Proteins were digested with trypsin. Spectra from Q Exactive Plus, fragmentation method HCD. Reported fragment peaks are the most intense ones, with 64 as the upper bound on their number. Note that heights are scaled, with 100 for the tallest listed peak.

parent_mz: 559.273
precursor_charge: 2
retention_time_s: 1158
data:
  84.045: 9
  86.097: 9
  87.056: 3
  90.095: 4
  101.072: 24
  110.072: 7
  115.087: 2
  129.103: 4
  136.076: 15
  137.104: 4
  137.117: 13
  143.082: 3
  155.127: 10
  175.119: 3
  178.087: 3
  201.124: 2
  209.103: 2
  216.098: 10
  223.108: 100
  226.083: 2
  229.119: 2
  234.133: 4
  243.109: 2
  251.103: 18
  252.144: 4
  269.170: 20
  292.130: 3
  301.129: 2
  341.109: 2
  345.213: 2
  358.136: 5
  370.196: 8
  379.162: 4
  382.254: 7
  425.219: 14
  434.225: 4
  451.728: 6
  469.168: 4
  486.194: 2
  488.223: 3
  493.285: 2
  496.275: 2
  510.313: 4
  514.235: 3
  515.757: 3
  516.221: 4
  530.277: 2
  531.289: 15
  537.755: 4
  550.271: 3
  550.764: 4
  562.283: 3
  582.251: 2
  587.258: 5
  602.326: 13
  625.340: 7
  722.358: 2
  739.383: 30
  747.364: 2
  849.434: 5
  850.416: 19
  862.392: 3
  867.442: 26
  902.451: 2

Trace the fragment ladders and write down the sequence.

With m/z 559.273 and charge 2+, the precursor has a neutral mass of 1116.531 Da.

Beginning at water plus a proton (19.018), read the y ions from the C-terminus:
y1 155.127: +136.109 = K(+8.01)
y2 269.170: +114.043 = N
y3 382.254: +113.084 = L/I
y4 510.313: +128.059 = Q
y5 625.340: +115.027 = D
y6 739.383: +114.043 = N
y7 867.442: +128.059 = Q
Beyond the last y ion, up to the whole peptide (MH+): 250.10 = maybe S + Y; order not shown

b fragments, read from the N-terminus, starting with one proton (1.007):
b2 251.103: +250.096 = maybe S + Y; order not shown
b3 379.162: +128.059 = Q

Result: [250.096 Da]QNDQLNK[Label:13C(6)15N(2)], incomplete where a mass is shown. L stands for leucine or isoleucine, which have the same mass.

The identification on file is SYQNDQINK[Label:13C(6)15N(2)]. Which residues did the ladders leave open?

- SY: calculated 250.095, observed 250.096
The whole peptide comes to 1116.529 Da, against 1116.531 measured.

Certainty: 99%
Matched peaks:
84.045  Imm-Q-17
86.097  Imm-L/I
87.056  Imm-N
101.072  Imm-Q
136.076  Imm-Y
137.117  y1-18
155.127  y1
223.108  a2
243.109  QN internal
251.103  b2
252.144  y2-17
269.170  y2
292.130  YQ internal
358.136  QND internal
370.196  y6^2+
379.162  b3
382.254  y3
425.219  y7-18^2+
434.225  y7^2+
486.194  QNDQ internal
493.285  y4-17
510.313  y4
515.757  y8^2+
550.271  precursor-18^2+
550.764  precursor-17^2+
625.340  y5
722.358  y6-17
739.383  y6
849.434  y7-18
850.416  y7-17
867.442  y7